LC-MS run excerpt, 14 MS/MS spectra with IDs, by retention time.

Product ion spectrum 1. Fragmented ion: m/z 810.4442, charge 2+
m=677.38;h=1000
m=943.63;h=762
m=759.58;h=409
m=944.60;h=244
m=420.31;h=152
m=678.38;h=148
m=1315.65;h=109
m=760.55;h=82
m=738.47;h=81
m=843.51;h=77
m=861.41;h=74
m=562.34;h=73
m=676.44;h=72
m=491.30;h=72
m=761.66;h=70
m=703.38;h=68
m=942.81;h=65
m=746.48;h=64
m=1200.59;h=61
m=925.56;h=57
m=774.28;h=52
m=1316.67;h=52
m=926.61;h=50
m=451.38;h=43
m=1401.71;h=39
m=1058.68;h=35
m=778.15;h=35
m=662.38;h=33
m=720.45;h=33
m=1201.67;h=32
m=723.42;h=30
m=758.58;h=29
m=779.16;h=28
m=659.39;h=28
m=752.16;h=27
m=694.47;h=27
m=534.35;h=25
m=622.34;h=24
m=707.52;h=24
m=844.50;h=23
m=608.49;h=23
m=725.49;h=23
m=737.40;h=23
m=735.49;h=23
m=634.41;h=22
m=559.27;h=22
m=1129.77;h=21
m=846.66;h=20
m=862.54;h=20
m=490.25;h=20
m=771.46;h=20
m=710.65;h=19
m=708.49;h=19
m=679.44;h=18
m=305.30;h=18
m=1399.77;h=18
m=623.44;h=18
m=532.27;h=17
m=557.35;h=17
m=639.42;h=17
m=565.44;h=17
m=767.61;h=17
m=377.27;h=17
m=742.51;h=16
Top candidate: [iTRAQ8plex]-DAADPSPPNK[iTRAQ8plex]
Certainty: near certain
Lower-ranked matches: -
Explained intensity: 74%
Peak identities: b1 420.31 | y1 451.38 | b2 491.30 | a3 534.35 | b3 562.34 | y2 565.44 | b4-H2O 659.39 | y3 662.38 | b4 677.38 | b4 isotope 678.38 | a5 746.48 | y4 759.58 | y4 isotope 760.55 | b5 774.28 | b6-H2O 843.51 | b6-H2O isotope 844.50 | y5 846.66 | b6 861.41 | b6 isotope 862.54 | y6-H2O 925.56 | y6 943.63 | y6 isotope 944.60 | y7 1058.68 | y8 1129.77 | y9 1200.59 | y9 isotope 1201.67

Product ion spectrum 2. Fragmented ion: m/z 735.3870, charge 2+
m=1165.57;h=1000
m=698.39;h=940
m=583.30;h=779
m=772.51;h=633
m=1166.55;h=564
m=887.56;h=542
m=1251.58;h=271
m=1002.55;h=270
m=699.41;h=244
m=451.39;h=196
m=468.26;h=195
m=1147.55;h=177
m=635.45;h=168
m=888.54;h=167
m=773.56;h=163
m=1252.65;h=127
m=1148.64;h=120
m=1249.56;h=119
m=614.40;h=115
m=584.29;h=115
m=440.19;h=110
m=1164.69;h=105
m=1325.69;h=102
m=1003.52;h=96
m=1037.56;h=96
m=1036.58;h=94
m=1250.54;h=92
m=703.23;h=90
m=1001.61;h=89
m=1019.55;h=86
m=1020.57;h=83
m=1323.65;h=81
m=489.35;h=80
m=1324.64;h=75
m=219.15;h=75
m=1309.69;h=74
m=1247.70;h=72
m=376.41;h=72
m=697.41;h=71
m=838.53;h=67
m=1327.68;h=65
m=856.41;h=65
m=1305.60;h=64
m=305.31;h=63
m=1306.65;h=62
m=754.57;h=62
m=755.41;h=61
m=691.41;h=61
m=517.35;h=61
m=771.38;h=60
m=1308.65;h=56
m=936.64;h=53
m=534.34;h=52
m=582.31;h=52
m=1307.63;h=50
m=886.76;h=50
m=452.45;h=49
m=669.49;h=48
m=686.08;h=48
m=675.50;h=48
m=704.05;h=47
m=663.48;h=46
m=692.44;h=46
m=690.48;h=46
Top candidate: [iTRAQ8plex]-YDDGTYK[iTRAQ8plex]
Certainty: near certain
Lower-ranked matches: -
Explained intensity: 50%
Peak identities: a1 440.19 | y1 451.39 | y1 isotope 452.45 | b1 468.26 | b2 583.30 | b2 isotope 584.29 | y2 614.40 | y3-H2O 697.41 | b3 698.39 | b3 isotope 699.41 | y4-H2O 754.57 | y4 772.51 | y4 isotope 773.56 | b5-H2O 838.53 | b5 856.41 | y5 887.56 | y5 isotope 888.54 | y6 1002.55 | y6 isotope 1003.52 | b6 1019.55

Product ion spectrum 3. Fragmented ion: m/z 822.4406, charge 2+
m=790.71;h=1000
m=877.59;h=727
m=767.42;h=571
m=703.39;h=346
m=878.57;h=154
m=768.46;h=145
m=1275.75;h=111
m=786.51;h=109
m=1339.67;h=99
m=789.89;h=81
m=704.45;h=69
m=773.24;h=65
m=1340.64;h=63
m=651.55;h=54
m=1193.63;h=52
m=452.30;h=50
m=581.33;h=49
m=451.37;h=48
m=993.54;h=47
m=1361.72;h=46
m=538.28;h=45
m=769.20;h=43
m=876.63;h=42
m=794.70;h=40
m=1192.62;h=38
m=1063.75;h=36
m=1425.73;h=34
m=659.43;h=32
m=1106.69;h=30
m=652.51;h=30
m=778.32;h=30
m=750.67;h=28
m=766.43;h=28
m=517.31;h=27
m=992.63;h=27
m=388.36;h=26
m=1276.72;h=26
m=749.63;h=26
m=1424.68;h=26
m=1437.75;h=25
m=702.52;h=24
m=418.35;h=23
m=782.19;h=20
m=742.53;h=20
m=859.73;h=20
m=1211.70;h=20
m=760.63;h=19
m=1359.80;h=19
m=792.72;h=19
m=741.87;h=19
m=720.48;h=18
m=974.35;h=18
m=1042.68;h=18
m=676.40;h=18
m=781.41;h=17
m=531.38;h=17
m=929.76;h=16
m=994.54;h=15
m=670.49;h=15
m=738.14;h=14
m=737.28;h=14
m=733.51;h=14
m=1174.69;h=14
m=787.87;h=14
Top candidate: [iTRAQ8plex]-M[Oxidation]EADPELSK[iTRAQ8plex]
Certainty: near certain
Lower-ranked matches: -
Explained intensity: 42%
Peak identities: y1 451.37 | b1 452.30 | y2 538.28 | b2 581.33 | y3 651.55 | b4 767.42 | b4 isotope 768.46 | y5 877.59 | y5 isotope 878.57 | y6 992.63 | b6 993.54 | b6 isotope 994.54 | y7 1063.75 | b7 1106.69 | y8-H2O 1174.69 | y8 1192.62 | b8 1193.63

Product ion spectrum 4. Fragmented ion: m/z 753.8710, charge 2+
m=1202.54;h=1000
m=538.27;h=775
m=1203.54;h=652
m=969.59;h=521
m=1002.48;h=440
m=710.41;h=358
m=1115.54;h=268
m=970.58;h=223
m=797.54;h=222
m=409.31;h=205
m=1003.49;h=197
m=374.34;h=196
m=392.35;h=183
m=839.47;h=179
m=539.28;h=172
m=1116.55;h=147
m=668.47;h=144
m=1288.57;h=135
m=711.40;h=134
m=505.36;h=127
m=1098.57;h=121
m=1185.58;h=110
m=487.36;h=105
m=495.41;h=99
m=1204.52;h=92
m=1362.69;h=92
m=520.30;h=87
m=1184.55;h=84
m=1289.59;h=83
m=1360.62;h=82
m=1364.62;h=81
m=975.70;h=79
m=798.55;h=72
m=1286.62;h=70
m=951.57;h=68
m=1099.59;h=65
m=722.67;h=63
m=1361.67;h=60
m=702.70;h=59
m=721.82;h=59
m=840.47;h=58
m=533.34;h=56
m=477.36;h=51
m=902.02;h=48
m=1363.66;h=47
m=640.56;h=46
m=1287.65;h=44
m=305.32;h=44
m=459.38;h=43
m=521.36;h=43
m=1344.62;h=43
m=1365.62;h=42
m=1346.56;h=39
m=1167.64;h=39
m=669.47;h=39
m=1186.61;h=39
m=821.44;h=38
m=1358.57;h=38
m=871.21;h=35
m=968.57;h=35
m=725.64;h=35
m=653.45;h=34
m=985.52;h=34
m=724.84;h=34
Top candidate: [iTRAQ8plex]-SIYEGDESFR
Certainty: near certain
Lower-ranked matches: -
Explained intensity: 60%
Peak identities: y2-NH3 305.32 | b1 392.35 | y3 409.31 | a2 477.36 | b2-H2O 487.36 | b2 505.36 | y4-H2O 520.30 | y4 538.27 | y4 isotope 539.28 | a3 640.56 | y5 653.45 | b3 668.47 | b3 isotope 669.47 | y6 710.41 | y6 isotope 711.40 | b4 797.54 | b4 isotope 798.55 | y7-H2O 821.44 | y7 839.47 | y7 isotope 840.47 | b6-H2O 951.57 | b6 969.59 | b6 isotope 970.58 | y8-NH3 985.52 | y8 1002.48 | y8 isotope 1003.49 | b7 1098.57 | b7 isotope 1099.59 | y9 1115.54 | y9 isotope 1116.55 | b8-H2O 1167.64 | b8 1185.58 | b8 isotope 1186.61

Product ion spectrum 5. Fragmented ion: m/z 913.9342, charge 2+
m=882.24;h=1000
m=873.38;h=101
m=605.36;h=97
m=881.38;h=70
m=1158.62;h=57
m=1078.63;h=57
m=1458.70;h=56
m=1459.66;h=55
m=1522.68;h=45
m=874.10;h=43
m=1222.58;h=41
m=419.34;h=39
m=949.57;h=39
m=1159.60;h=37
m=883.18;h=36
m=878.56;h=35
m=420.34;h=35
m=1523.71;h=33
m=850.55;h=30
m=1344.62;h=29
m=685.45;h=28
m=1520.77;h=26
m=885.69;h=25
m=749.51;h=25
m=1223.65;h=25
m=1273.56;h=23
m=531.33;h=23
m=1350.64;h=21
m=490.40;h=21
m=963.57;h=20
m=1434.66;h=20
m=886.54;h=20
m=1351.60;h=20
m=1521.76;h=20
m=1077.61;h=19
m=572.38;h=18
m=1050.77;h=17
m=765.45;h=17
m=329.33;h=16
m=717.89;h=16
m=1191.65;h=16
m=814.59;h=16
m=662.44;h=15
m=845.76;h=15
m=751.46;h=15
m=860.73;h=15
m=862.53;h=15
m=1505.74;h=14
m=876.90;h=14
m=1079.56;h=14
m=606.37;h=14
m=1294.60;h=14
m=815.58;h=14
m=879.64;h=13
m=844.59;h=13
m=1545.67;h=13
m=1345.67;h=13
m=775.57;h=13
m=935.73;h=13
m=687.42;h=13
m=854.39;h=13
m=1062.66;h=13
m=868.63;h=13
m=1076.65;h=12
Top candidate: [iTRAQ8plex]-NADC[Carbamidomethyl]LAELNEAM[Oxidation]R
Certainty: very likely
Lower-ranked matches: -
Explained intensity: 14%
Peak identities: b1 419.34 | b2 490.40 | b3 605.36 | b3 isotope 606.37 | y6 749.51 | a5 850.55 | b7 1078.63 | b7 isotope 1079.56 | b8 1191.65 | y10 1222.58 | y10 isotope 1223.65

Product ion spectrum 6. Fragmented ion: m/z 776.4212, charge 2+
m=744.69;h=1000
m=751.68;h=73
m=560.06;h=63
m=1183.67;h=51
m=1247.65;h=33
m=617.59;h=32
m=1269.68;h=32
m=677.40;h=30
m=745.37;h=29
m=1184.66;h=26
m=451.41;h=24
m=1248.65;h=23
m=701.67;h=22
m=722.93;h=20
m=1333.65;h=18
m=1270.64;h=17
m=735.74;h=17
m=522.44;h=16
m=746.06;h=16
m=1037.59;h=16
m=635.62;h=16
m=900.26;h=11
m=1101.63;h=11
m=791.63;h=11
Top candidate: [Acetyl]-M[Oxidation]EDEVVRIAK[iTRAQ8plex]
Certainty: very likely
Lower-ranked matches: -
Explained intensity: 9%
Peak identities: y1 451.41 | y2 522.44 | y7^2+ 560.06 | y3 635.62 | y4 791.63 | b9 1101.63

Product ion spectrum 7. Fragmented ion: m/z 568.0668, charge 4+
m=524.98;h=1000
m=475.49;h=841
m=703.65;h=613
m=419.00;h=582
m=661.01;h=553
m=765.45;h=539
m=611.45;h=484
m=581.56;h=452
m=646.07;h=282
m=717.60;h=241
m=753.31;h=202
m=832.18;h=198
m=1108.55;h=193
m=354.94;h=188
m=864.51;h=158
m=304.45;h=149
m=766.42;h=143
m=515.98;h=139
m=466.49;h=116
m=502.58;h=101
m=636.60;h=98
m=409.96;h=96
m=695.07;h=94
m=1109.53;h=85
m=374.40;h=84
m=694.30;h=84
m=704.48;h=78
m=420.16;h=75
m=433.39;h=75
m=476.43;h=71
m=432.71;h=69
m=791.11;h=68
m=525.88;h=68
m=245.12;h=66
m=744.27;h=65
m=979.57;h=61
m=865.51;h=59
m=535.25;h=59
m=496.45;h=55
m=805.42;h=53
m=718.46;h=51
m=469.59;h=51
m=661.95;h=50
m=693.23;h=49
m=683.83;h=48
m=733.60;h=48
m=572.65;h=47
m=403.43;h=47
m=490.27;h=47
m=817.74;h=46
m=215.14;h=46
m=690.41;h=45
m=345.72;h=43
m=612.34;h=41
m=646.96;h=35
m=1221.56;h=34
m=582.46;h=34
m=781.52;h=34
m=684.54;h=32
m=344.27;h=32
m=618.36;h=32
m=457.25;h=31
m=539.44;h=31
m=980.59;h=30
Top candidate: [iTRAQ8plex]-DDTEVDELVLQTK[iTRAQ8plex]R
Certainty: near certain
Lower-ranked matches: -
Explained intensity: 78%
Peak identities: y2^2+ 304.45 | y3^2+ 354.94 | y4^2+ 419.00 | y5^2+ 475.49 | y10^3+ 502.58 | y6^2+ 524.98 | b2 535.25 | y7^2+ 581.56 | b8^2+ 611.45 | b3-H2O 618.36 | b3 636.60 | y8^2+ 646.07 | b9^2+ 661.01 | y9^2+ 703.65 | b10^2+ 717.60 | y10^2+ 753.31 | b4 765.45 | b4 isotope 766.42 | b11^2+ 781.52 | y11^2+ 817.74 | b12^2+ 832.18 | b5 864.51 | b5 isotope 865.51 | b6 979.57 | b6 isotope 980.59 | b7 1108.55 | b7 isotope 1109.53 | b8 1221.56

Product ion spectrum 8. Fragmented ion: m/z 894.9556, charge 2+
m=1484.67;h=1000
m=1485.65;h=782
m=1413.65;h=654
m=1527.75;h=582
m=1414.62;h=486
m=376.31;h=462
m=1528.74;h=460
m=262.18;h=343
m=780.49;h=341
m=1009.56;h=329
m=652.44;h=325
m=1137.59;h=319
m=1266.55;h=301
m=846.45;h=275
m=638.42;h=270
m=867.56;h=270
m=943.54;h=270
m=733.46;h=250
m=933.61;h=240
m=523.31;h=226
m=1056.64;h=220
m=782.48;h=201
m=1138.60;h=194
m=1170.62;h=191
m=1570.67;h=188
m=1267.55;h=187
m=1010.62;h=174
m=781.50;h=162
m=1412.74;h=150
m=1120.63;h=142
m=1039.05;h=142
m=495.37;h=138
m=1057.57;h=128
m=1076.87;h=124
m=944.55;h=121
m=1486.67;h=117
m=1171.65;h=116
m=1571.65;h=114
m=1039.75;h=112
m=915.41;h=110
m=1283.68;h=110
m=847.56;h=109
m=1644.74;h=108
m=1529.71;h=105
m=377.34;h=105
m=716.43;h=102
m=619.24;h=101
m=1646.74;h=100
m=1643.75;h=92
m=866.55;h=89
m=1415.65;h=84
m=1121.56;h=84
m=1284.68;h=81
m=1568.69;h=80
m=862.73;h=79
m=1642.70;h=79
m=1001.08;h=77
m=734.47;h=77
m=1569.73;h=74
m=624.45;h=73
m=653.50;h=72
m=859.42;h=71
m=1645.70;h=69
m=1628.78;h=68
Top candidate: [iTRAQ8plex]-AFEQYLNLEDSR
Certainty: near certain
Lower-ranked matches: -
Explained intensity: 63%
Peak identities: y2 262.18 | b1 376.31 | a2 495.37 | b2 523.31 | y5 619.24 | a3 624.45 | b3 652.44 | b3 isotope 653.50 | y6-NH3 716.43 | y6 733.46 | y6 isotope 734.47 | b4 780.49 | b4 isotope 781.50 | y7 846.45 | y7 isotope 847.56 | b5 943.54 | b5 isotope 944.55 | y8 1009.56 | y8 isotope 1010.62 | b6 1056.64 | b6 isotope 1057.57 | y9-NH3 1120.63 | y9-NH3 isotope 1121.56 | y9 1137.59 | y9 isotope 1138.60 | b7 1170.62 | b7 isotope 1171.65 | y10 1266.55 | y10 isotope 1267.55 | b8 1283.68 | b8 isotope 1284.68 | b9 1412.74 | y11 1413.65 | y11 isotope 1414.62 | b10 1527.75 | b10 isotope 1528.74

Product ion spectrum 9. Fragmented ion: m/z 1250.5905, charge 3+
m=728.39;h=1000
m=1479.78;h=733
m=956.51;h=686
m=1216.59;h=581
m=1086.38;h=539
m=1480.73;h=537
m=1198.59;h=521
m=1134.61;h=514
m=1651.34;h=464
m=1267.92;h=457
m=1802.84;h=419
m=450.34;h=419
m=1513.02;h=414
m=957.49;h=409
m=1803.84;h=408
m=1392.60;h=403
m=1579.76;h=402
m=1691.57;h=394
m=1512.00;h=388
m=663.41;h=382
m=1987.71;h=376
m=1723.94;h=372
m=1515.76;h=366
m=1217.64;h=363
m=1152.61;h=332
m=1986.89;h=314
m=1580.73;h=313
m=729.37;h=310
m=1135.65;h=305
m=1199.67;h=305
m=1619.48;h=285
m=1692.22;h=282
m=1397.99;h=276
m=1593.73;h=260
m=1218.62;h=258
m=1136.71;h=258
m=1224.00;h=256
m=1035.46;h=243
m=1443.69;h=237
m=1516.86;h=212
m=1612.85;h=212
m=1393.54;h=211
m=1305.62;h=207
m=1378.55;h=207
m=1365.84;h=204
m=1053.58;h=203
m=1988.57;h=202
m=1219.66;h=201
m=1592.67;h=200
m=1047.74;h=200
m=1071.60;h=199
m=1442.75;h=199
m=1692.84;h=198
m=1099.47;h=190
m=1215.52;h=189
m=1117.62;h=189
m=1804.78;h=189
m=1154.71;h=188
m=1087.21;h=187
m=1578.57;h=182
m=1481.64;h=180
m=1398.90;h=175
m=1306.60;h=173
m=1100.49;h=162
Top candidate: [iTRAQ8plex]-SAAEM[Oxidation]YGSVPEHPSPSPLLSSSFDLDYDFQR
Certainty: near certain
Lower-ranked matches: -
Explained intensity: 65%
Peak identities: y3 450.34 | b4 663.41 | y5 728.39 | y5 isotope 729.37 | y7 956.51 | y7 isotope 957.49 | y8-H2O 1053.58 | y8 1071.60 | y19^2+ 1086.38 | b8-H2O 1099.47 | b8-H2O isotope 1100.49 | b8 1117.62 | y20^2+ 1154.71 | b9-H2O 1198.59 | b9-H2O isotope 1199.67 | b9 1216.59 | b9 isotope 1217.64 | y9 1218.62 | y9 isotope 1219.66 | y22^2+ 1267.92 | y10 1305.62 | y10 isotope 1306.60 | y11 1392.60 | y11 isotope 1393.54 | b24^2+ 1397.99 | b11 1442.75 | y12 1479.78 | y12 isotope 1480.73 | b26^2+ 1512.00 | b12 1579.76 | b12 isotope 1580.73 | y13 1592.67 | b27^2+ 1593.73 | y15 1802.84 | y15 isotope 1803.84 | y17 1986.89 | y17 isotope 1987.71

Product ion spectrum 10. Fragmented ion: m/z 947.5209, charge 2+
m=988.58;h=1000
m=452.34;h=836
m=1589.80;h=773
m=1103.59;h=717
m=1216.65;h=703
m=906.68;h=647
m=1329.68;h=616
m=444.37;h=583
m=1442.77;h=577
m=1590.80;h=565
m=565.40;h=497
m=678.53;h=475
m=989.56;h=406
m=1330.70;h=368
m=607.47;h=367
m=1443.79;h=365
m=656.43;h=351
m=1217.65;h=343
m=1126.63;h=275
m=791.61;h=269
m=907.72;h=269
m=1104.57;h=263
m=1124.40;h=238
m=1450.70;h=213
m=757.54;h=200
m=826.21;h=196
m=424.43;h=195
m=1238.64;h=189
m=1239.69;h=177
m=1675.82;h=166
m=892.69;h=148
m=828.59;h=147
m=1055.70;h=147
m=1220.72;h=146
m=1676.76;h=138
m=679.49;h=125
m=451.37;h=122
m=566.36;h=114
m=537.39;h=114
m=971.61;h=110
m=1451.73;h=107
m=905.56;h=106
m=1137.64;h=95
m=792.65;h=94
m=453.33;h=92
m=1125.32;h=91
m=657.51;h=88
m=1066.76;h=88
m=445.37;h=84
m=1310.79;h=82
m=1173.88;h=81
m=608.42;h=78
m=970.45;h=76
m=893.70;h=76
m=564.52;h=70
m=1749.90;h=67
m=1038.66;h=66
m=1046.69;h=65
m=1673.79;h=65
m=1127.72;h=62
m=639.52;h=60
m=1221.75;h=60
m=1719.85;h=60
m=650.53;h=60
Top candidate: [iTRAQ8plex]-FILLDC[Carbamidomethyl]ATPDAVVR
Certainty: near certain
Lower-ranked matches: -
Explained intensity: 75%
Peak identities: a1 424.43 | y4 444.37 | y4 isotope 445.37 | b1 452.34 | b1 isotope 453.33 | a2 537.39 | b2 565.40 | b2 isotope 566.36 | y6-NH3 639.52 | a3 650.53 | y6 656.43 | y6 isotope 657.51 | b3 678.53 | b3 isotope 679.49 | y7 757.54 | b4 791.61 | b4 isotope 792.65 | y8 828.59 | b5 906.68 | b5 isotope 907.72 | y9-H2O 970.45 | y9-NH3 971.61 | y9 988.58 | y9 isotope 989.56 | a6 1038.66 | b6 1066.76 | y10 1103.59 | y10 isotope 1104.57 | b7 1137.64 | y11 1216.65 | y11 isotope 1217.65 | b8-H2O 1220.72 | b8 1238.64 | b8 isotope 1239.69 | y12 1329.68 | y12 isotope 1330.70 | y13 1442.77 | y13 isotope 1443.79 | b10 1450.70 | b10 isotope 1451.73 | b13 1719.85

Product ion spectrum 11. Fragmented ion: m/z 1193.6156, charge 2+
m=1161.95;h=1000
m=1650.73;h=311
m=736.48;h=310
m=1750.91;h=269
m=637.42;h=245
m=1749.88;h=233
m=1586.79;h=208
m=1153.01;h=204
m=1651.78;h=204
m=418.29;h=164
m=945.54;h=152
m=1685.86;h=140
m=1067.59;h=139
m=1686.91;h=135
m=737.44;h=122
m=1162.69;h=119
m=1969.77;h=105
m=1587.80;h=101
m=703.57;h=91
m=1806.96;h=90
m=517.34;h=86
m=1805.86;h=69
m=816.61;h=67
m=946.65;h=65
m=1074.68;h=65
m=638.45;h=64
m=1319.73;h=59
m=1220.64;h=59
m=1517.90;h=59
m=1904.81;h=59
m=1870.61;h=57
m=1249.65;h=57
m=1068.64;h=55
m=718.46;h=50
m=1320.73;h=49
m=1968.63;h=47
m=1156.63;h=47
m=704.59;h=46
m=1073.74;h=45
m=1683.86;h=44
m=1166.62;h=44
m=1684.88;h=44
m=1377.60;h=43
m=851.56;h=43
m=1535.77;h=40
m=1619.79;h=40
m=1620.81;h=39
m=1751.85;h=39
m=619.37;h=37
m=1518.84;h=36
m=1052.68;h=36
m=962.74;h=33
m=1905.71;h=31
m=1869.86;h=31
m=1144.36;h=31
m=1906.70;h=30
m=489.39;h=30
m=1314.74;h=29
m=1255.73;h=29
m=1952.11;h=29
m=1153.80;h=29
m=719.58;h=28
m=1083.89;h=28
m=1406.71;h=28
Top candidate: [iTRAQ8plex]-IVGELEQM[Oxidation]VSEDVPLDHR
Certainty: near certain
Lower-ranked matches: -
Explained intensity: 52%
Peak identities: b1 418.29 | a2 489.39 | b2 517.34 | y5-H2O 619.37 | y5 637.42 | y5 isotope 638.45 | b4 703.57 | b4 isotope 704.59 | y6-H2O 718.46 | y6-H2O isotope 719.58 | y6 736.48 | y6 isotope 737.44 | b5 816.61 | y7 851.56 | b6 945.54 | b6 isotope 946.65 | y9 1067.59 | y9 isotope 1068.64 | b7 1073.74 | y10 1166.62 | b8 1220.64 | b9 1319.73 | b9 isotope 1320.73 | b10 1406.71 | b11-H2O 1517.90 | b11 1535.77 | b12 1650.73 | b12 isotope 1651.78 | y14 1683.86 | y14 isotope 1684.88 | b13 1749.88 | b13 isotope 1750.91 | y16 1869.86

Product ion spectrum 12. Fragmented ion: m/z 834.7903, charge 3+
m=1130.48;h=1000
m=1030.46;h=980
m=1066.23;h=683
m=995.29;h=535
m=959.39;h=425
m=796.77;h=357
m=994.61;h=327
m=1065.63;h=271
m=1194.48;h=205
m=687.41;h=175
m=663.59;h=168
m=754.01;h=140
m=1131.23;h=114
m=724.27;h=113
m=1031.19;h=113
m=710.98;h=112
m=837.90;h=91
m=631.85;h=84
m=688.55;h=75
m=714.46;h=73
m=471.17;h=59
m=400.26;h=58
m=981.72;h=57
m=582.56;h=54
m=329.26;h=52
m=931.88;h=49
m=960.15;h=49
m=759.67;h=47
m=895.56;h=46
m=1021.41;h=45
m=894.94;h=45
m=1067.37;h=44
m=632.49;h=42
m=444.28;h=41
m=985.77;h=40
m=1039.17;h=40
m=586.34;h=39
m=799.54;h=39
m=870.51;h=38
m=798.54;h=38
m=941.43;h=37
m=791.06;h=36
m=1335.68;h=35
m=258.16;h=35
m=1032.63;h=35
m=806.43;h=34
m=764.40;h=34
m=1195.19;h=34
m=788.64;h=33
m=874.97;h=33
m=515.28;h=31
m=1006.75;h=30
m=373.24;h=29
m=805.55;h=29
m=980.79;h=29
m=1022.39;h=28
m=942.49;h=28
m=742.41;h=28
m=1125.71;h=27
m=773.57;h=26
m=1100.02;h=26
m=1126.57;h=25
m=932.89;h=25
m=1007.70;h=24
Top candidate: [iTRAQ8plex]-SFPALTELVLAARDQAAAEQP
Certainty: near certain
Lower-ranked matches: -
Explained intensity: 50%
Peak identities: y3 373.24 | y4 444.28 | y5 515.28 | y6 586.34 | b9^2+ 631.85 | y7 714.46 | b11^2+ 724.27 | b12^2+ 759.67 | b13^2+ 837.90 | b14^2+ 894.94 | b15^2+ 959.39 | b16^2+ 994.61 | b17^2+ 1030.46 | b7-H2O 1032.63 | b18^2+ 1065.63 | b19^2+ 1130.48 | b20^2+ 1194.48

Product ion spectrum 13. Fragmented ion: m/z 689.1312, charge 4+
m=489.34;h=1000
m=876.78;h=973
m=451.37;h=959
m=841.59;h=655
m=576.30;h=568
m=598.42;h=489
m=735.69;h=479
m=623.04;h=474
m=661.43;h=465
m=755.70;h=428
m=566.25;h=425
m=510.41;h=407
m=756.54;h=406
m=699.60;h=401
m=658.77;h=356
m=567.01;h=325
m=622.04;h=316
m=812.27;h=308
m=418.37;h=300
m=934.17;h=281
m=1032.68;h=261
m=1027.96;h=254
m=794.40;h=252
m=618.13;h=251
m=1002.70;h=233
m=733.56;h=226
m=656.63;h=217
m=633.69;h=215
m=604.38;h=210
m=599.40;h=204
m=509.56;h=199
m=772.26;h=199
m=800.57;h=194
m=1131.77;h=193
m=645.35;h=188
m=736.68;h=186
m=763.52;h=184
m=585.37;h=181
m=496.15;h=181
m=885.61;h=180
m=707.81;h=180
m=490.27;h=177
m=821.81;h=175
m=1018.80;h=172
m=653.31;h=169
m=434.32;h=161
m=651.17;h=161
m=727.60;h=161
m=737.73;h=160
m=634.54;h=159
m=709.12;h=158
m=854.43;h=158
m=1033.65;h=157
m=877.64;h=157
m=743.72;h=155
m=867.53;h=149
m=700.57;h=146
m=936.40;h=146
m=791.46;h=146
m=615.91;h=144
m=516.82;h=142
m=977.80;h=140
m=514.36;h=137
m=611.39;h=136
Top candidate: [iTRAQ8plex]-LAPITSDPTEAAAVGAVEASFK[iTRAQ8plex]
Certainty: very likely
Lower-ranked matches: -
Explained intensity: 39%
Peak identities: b1 418.37 | y1-NH3 434.32 | y1 451.37 | b2 489.34 | b2 isotope 490.27 | y2 598.42 | y2 isotope 599.40 | b4 699.60 | b4 isotope 700.57 | b12-H2O^2+ 727.60 | y4 756.54 | b13^2+ 772.26 | b5 800.57 | b14^2+ 821.81 | y5-H2O or y15-H2O^2+ 867.53 | y15^2+ 876.78 | y5 885.61 | y16^2+ 934.17 | y17^2+ 977.80 | b7 1002.70

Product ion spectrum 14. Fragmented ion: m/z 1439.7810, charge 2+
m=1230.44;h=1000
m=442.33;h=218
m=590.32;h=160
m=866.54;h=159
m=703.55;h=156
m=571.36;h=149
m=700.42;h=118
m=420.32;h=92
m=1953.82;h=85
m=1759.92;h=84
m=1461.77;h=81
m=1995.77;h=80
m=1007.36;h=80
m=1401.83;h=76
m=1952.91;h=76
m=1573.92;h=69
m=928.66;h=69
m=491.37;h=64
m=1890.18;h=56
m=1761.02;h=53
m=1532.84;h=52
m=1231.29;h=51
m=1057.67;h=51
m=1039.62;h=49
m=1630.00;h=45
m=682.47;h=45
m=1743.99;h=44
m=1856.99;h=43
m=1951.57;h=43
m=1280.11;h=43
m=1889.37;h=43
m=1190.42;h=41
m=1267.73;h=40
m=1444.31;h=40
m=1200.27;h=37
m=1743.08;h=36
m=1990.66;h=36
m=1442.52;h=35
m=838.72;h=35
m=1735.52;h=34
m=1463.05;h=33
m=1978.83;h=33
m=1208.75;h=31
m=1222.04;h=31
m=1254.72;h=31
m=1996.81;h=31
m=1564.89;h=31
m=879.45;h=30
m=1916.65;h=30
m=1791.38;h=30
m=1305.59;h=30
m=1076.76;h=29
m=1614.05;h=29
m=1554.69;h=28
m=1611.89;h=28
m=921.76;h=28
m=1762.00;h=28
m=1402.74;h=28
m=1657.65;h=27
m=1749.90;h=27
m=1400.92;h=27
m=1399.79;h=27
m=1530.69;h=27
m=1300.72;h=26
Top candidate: [iTRAQ8plex]-DAVIYPILVEFTREVEEEPGLR
Certainty: near certain
Lower-ranked matches: -
Explained intensity: 58%
Peak identities: b1 420.32 | y4 442.33 | b2 491.37 | y5 571.36 | b3 590.32 | y6-H2O 682.47 | y6 700.42 | b4 703.55 | b5 866.54 | y8 928.66 | y17^2+ 1007.36 | y9-H2O 1039.62 | y9 1057.67 | b7 1076.76 | y21^2+ 1230.44 | b10-H2O 1399.79 | y12 1461.77 | b11 1564.89

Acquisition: Sampled organism(s): Rattus rattus. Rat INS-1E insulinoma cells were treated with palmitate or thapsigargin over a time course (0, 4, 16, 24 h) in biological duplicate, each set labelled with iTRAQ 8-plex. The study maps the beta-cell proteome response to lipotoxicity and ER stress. Sample details: material: INS-1E insulinoma cells; strain: INS-1E. Enzymatic digestion was performed using trypsin. The spectra come from LTQ Orbitrap Velos, and fragmentation was by CID. Fragment m/z values are accurate only to about 0.5.